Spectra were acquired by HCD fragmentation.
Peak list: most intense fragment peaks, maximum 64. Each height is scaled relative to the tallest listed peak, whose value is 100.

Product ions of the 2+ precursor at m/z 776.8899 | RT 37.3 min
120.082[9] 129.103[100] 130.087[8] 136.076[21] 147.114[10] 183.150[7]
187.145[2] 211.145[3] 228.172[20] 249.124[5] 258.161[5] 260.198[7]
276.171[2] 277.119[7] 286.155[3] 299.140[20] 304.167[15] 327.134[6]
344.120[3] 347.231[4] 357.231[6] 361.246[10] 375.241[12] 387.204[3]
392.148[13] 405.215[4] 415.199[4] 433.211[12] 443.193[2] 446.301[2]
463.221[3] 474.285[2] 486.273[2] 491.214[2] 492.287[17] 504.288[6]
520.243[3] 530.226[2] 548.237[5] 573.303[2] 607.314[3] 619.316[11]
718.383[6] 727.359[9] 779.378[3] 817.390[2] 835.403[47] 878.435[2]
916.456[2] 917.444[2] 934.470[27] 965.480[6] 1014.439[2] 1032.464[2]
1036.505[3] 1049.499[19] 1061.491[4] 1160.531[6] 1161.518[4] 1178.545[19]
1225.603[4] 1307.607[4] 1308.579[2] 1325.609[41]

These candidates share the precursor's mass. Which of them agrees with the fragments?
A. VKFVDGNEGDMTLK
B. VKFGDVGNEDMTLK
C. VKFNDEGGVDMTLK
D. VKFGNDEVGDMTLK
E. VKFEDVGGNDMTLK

Selected: E, VKFEDVGGNDMTLK.

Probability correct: 0.99
Peak labels: 147.114 (y1), 260.198 (y2), 361.246 (y3), 492.287 (y4), 607.314 (y5), 835.403 (y8), 934.470 (y9), 1049.499 (y10), 1178.545 (y11), 1325.609 (y12), 727.359 (y13^2), 228.172 (b2), 375.241 (b3), 504.288 (b4), 619.316 (b5), 718.383 (b6), 1061.491 (b10), 129.103 (y1-H2O), 130.087 (y1-NH3), 817.390 (y8-H2O), 916.456 (y9-H2O), 917.444 (y9-NH3), 1032.464 (y10-NH3), 1160.531 (y11-H2O), 1161.518 (y11-NH3), 1307.607 (y12-H2O), 1308.579 (y12-NH3), 211.145 (b2-NH3), 357.231 (b3-H2O), 486.273 (b4-H2O), 249.124 (FE-CO internal), 276.171 (KF internal), 277.119 (FE internal), 344.120 (GGND internal), 387.204 (KFE-H2O internal), 392.148 (FED internal), 405.215 (KFE internal), 491.214 (FEDV internal), 520.243 (KFED internal), 120.082 (immonium F)